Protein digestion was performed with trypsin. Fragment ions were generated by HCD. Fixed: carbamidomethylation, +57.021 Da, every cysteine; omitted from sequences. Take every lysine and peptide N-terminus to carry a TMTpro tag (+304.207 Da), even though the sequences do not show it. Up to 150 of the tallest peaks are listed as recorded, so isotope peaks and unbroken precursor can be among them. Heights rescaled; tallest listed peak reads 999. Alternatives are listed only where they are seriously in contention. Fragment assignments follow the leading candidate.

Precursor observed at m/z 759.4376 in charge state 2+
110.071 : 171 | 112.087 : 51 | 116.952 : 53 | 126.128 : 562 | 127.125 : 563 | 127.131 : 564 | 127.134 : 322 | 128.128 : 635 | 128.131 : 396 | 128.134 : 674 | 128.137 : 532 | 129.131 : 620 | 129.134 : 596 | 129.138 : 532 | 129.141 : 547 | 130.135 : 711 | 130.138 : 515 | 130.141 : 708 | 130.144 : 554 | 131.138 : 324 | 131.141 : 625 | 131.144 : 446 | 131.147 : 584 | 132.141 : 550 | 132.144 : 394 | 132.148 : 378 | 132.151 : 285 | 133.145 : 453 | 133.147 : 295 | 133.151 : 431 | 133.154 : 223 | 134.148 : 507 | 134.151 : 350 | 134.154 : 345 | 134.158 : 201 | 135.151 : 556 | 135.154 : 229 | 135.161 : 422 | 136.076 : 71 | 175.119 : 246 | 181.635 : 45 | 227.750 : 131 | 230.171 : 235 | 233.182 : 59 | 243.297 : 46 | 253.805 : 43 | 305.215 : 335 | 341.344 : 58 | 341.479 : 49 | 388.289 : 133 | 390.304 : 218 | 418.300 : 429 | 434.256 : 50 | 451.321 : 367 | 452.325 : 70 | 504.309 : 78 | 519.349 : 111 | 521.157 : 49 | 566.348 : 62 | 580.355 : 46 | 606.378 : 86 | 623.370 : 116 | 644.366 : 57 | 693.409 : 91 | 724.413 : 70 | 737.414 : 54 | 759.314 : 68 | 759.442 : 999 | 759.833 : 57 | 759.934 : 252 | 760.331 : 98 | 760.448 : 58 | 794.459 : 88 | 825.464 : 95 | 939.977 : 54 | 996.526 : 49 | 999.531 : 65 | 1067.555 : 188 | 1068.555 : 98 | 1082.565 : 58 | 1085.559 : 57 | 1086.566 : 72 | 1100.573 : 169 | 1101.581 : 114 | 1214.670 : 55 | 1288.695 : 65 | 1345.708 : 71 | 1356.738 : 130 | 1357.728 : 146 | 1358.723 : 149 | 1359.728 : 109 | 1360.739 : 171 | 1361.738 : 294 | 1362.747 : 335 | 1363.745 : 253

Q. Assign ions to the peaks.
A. 451.321 y1; 566.348 y2; 623.370 y3; 724.413 y4; 825.464 y5; 999.531 y7; 1100.573 y8; 418.300 b1; 519.349 b2; 606.378 b3; 693.409 b4; 794.459 b5; 1067.555 b8; 1082.565 y8-H2O; 390.304 a1; 759.442 parent 2+; 305.215 tag ion; 126.128 reporter ion; 127.125 reporter ion; 127.131 reporter ion; 127.134 reporter ion; 128.128 reporter ion; 128.131 reporter ion; 128.134 reporter ion; 128.137 reporter ion; 129.131 reporter ion; 129.134 reporter ion; 129.138 reporter ion; 129.141 reporter ion; 130.135 reporter ion; 130.138 reporter ion; 130.141 reporter ion; 130.144 reporter ion; 131.138 reporter ion; 131.141 reporter ion; 131.144 reporter ion; 131.147 reporter ion; 132.141 reporter ion; 132.144 reporter ion; 132.148 reporter ion; 132.151 reporter ion; 133.145 reporter ion; 133.147 reporter ion; 133.151 reporter ion; 133.154 reporter ion; 134.148 reporter ion; 134.151 reporter ion; 134.154 reporter ion; 134.158 reporter ion; 135.151 reporter ion; 135.154 reporter ion; 135.161 reporter ion; 452.325 y1 iso1; 1068.555 b8 iso1; 1101.581 y8 iso1

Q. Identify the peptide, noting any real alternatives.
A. ITSSTTGDK
Probability: 0.99

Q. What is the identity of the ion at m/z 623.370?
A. m/z 623.370 represents y3, namely the last 3 residues (GDK), charge 1+.

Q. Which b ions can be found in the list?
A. b1, b2, b3, b4, b5 and b8.

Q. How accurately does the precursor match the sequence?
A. The expected m/z is 759.4370, making the error +0.8 ppm.

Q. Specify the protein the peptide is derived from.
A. S phase cyclin A-associated protein in the endoplasmic reticulum (SCAPER, Q9BY12), residues 73 to 81.